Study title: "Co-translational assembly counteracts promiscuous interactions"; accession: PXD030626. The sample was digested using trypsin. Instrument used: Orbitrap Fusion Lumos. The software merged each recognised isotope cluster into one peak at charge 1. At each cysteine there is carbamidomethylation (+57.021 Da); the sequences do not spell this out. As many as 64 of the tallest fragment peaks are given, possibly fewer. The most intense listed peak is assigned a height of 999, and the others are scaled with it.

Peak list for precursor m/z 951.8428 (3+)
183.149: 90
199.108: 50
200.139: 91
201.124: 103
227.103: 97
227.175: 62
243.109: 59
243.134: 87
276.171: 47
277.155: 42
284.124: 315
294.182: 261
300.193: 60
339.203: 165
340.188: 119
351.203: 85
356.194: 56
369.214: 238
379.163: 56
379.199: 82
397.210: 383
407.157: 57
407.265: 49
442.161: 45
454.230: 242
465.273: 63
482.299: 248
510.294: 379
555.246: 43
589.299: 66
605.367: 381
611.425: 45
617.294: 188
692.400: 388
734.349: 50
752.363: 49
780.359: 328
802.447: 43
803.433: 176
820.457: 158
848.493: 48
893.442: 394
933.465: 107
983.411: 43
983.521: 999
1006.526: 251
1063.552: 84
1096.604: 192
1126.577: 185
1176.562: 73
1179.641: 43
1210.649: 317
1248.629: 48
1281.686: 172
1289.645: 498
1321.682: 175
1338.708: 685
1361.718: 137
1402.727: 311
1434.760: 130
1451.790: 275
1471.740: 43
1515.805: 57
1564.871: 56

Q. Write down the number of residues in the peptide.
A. The peptide is 25 residues long.

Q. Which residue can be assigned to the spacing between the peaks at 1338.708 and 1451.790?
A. The gap amounts to 113.082; the matching residue is leucine or isoleucine (L/I) at residue mass 113.084.

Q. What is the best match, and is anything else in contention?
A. GPEIIPLQDYYIIGANIYQSPTIFK (confidence 99%)

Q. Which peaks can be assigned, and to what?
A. 294.18 y2, 407.27 y3, 605.37 y5, 692.40 y6, 820.46 y7, 983.52 y8, 1096.60 y9, 1210.65 y10, 1281.69 y11, 1338.71 y12, 1451.79 y13, 1564.87 y14, 284.12 b3, 397.21 b4, 510.29 b5, 848.49 b8, 1126.58 b10, 1289.65 b11, 1402.73 b12, 1515.81 b13, 276.17 y2-H2O, 277.16 y2-NH3, 802.45 y7-H2O, 803.43 y7-NH3, 1321.68 y12-NH3, 1434.76 y13-NH3, 379.20 b4-H2O, 369.21 a4, 482.30 a5, 199.11 int(PT), 227.10 int(PE), 227.18 int(II), 243.11 int(GAN), 243.13 int(EI), 339.20 int(PLQ), 340.19 int(PEI), 356.19 int(IGAN), 379.16 int(YQS), 407.16 int(QDY), 442.16 int(DYY), 454.23 int(PLQD), 555.25 int(DYYI), 617.29 int(PLQDY), 780.36 int(PLQDYY)

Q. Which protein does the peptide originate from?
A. Mediator of RNA polymerase II transcription subunit 6 (MED6, P38782), residues 144 to 168.

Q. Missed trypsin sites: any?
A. Zero missed sites.